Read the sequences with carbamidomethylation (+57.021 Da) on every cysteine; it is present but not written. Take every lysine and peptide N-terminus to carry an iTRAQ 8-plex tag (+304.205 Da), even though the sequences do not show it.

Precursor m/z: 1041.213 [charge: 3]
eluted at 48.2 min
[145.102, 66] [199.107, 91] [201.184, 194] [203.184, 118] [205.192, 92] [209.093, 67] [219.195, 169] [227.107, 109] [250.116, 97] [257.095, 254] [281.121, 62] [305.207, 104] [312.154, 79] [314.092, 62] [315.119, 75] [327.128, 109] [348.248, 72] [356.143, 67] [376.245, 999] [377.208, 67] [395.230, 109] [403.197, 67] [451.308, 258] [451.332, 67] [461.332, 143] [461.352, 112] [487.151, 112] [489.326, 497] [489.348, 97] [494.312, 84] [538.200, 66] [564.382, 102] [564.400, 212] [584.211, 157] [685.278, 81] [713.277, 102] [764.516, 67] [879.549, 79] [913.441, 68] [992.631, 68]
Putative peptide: AIPPGCGDEPEEEDESILDTVIK - very likely, 90%
Formula: C120[13C]14H217N31[15N]2O49S
Monoisotopic mass: 3120.5634 Da
Matched intensity: 43%
From protein: Complexin-1 (Cplx1, P63041)
Position in protein: 100-122
Taxon: Rattus norvegicus
Observed mass: 3120.617 Da
Residues the ladder does not order: P3-I17, T20-V21, I22-K23
Peak identities: {"b1": 376.245, "b2": 489.326, "y2": 564.400, "internal-PPGCGD": 584.211, "a2": 461.332, "y5": 879.549, "a1": 348.248, "y6": 992.631, "y4": 764.516, "internal-EPE": 356.143}

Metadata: Species of origin: Rattus norvegicus. Experimental condition: strain: Sprague-Dawley; material: whole brain tissue; time: 24 h after surgery; mixed groups: cecal ligation and puncture sepsis and sham surgery. Cleavage enzyme: trypsin. The instrument was TripleTOF 5600.